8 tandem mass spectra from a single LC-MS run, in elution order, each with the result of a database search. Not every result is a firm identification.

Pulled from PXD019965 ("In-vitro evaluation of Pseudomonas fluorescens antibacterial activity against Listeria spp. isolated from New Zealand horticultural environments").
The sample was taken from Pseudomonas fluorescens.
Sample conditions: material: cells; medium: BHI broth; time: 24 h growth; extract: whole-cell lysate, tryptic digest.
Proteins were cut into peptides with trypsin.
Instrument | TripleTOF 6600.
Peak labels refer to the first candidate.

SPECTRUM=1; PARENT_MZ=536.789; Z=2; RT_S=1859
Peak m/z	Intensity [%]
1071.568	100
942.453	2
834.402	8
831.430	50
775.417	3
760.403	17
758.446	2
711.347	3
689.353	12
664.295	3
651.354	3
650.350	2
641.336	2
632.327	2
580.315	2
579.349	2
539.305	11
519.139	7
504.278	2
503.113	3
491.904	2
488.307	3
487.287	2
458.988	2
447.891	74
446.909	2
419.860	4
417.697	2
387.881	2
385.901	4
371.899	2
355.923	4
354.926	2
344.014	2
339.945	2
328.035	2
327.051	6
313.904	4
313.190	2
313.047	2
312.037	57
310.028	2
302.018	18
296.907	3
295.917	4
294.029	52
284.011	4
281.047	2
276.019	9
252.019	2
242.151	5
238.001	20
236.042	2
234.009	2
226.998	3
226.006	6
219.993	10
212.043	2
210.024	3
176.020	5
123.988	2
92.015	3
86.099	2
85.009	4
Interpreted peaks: 504.278 = y4; 632.327 = y5; 689.353 = y6; 760.403 = y7; 831.430 = y8; 242.151 = b2; 313.190 = b3; 942.453 = y9-NH3; 650.350 = b7-H2O; 651.354 = b7-NH3; 86.099 = imm(L/I)
Candidates:
- LQAAGQVETR: firm

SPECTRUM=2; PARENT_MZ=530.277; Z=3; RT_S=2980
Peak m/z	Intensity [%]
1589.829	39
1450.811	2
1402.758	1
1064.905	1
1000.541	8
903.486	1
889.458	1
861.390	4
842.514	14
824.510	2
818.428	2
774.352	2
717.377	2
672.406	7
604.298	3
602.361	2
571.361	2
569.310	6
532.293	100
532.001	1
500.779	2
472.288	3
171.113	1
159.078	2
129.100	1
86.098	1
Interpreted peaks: 604.298 = y6; 717.377 = y7; 818.428 = y8; 889.458 = y9; 1402.758 = y14; 1000.541 = y10-NH3; 500.779 = y10-NH3²⁺; 159.078 = a2; 86.098 = imm(L/I)
Candidates:
- DAADKAKATLEEAGAK: good

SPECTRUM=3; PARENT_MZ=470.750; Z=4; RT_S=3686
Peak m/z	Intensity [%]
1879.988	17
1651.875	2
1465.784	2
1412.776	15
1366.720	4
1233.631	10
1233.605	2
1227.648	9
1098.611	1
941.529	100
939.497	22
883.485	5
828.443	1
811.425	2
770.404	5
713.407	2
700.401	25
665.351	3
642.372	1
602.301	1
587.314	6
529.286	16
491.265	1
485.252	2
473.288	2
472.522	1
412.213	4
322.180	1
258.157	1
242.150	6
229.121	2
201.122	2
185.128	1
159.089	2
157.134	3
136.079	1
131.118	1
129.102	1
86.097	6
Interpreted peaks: 1366.720 = y12; 1465.784 = y13; 1651.875 = y14; 229.121 = b2; 129.102 = y1-H2O; 201.122 = a2; 1879.988 = p; 159.089 = imm(W)
Candidates:
- VEWVEVDTEKKSGVFK: tentative

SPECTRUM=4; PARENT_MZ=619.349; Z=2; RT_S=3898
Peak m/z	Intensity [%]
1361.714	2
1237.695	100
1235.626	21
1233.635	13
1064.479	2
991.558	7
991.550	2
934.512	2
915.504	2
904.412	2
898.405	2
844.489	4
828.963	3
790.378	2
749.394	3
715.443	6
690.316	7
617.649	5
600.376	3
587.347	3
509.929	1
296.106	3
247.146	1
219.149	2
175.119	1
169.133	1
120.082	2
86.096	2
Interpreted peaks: 175.119 = y1; 587.347 = y5; 715.443 = y6; 844.489 = y7; 991.558 = y8; 247.146 = b2; 219.149 = a2; 1237.695 = p; 86.096 = imm(L/I); 120.082 = imm(F)
Candidates:
- VFFEKELAVR: good

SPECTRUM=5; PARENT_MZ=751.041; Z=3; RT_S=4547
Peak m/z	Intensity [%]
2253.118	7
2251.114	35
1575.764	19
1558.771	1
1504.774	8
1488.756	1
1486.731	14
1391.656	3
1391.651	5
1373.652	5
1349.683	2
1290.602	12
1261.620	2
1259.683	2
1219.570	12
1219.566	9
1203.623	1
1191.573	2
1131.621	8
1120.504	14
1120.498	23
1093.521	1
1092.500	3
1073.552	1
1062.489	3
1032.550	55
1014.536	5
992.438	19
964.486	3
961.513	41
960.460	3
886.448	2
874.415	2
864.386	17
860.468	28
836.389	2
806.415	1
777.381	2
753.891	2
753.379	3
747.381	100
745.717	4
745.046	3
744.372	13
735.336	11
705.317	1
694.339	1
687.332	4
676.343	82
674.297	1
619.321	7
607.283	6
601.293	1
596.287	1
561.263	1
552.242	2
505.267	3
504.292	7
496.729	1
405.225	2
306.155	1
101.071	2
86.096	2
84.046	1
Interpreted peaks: 306.155 = y2; 405.225 = y3; 504.292 = y4; 619.321 = y5; 676.343 = y6; 747.381 = y7; 860.468 = y8; 961.513 = y9; 1032.550 = y10; 1131.621 = y11; 1259.683 = y12; 607.283 = b5; 735.336 = b6; 864.386 = b7; 992.438 = b8; 496.729 = b8²⁺; 1120.504 = b9; 1219.570 = b10; 1290.602 = b11; 1391.656 = b12; 1575.764 = b14; 874.415 = b16²⁺; 1014.536 = y10-H2O; 960.460 = y17-NH3²⁺; 552.242 = b9-NH3²⁺; 601.293 = b10-H2O²⁺; 1373.652 = b12-H2O; 687.332 = b12-H2O²⁺; 1486.731 = b13-H2O; 744.372 = b13-NH3²⁺; 1558.771 = b14-NH3; 964.486 = b18-H2O²⁺; 836.389 = a7; 1092.500 = a9; 1191.573 = a10; 745.046 = p-H2O³⁺; 2251.114 = p; 86.096 = imm(L/I); 101.071 = imm(Q)
Candidates:
- ASRYEQEQQVATLAGDVVMR: firm

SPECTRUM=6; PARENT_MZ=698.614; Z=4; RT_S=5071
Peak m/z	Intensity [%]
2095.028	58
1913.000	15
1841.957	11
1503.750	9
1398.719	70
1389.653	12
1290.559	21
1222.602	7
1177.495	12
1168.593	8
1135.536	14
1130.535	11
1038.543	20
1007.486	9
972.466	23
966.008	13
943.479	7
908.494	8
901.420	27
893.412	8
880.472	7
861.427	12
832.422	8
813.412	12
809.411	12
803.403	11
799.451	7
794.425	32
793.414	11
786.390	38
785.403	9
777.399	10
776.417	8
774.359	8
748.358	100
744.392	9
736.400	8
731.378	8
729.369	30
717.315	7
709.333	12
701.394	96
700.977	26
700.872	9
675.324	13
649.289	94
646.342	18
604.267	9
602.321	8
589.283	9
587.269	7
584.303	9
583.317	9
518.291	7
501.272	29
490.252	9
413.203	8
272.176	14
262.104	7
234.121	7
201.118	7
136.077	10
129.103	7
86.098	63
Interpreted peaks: 649.289 = y4; 748.358 = y5; 1038.543 = y17²⁺; 966.008 = b17²⁺; 413.203 = b4-H2O; 1841.957 = b16-H2O; 1913.000 = b17-H2O; 86.098 = imm(L/I); 136.077 = imm(Y)
Candidates:
- ETTVVWDKVTGRPIYNAIVWQC[Carbamidomethyl]R: tentative

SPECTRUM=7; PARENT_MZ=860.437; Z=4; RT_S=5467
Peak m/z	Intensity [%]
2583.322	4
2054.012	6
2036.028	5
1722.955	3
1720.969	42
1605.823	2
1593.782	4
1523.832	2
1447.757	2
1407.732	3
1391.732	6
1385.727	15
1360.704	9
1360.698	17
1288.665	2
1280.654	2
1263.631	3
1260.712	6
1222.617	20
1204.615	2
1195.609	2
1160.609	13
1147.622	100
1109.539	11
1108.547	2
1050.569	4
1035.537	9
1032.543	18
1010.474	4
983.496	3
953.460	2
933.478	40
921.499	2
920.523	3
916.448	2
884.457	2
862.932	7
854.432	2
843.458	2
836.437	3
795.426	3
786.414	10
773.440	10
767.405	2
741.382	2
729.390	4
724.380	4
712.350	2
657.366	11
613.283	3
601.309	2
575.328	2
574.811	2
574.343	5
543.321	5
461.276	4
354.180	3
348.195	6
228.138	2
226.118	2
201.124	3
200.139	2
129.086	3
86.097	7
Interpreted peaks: 543.321 = y5; 657.366 = y6; 786.414 = y7; 933.478 = y8; 1032.543 = y9; 1160.609 = y10; 1288.665 = y11; 1385.727 = y12; 228.138 = b2; 729.390 = b7; 1523.832 = b14; 2054.012 = b19; 916.448 = y8-NH3; 613.283 = b6-NH3; 712.350 = b7-NH3; 1407.732 = b13-NH3; 2036.028 = b19-H2O; 200.139 = a2; 354.180 = internal-PQQ; 86.097 = imm(L/I)
Candidates:
- QVSSEVVFLHQGLVEEQGSPQQVFENPLSAR: good

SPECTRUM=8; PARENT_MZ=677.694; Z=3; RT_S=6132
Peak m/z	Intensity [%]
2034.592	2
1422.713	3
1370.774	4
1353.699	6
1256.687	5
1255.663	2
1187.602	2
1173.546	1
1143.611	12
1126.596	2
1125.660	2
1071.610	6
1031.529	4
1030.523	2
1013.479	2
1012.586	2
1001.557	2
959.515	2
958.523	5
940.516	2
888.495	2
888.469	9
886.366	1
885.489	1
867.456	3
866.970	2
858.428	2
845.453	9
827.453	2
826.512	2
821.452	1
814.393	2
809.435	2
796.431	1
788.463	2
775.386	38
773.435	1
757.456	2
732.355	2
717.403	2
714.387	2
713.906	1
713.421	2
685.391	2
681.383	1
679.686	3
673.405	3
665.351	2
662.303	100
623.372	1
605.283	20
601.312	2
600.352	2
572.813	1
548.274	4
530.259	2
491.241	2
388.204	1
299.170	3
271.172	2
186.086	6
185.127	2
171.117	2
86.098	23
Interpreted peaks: 491.241 = y5; 605.283 = y7; 662.303 = y8; 775.386 = y9; 388.204 = y9²⁺; 888.469 = y10; 1001.557 = y11; 1187.602 = y13; 866.970 = y18²⁺; 186.086 = b2; 299.170 = b3; 1030.523 = b10; 1143.611 = b11; 1256.687 = b12; 809.435 = y17-H2O²⁺; 858.428 = y18-NH3²⁺; 1013.479 = b10-NH3; 1126.596 = b11-NH3; 271.172 = a3; 185.127 = internal-AI; 86.098 = imm(L/I)
Candidates:
- ANIPTISFDAIIIGGGGAGMR: good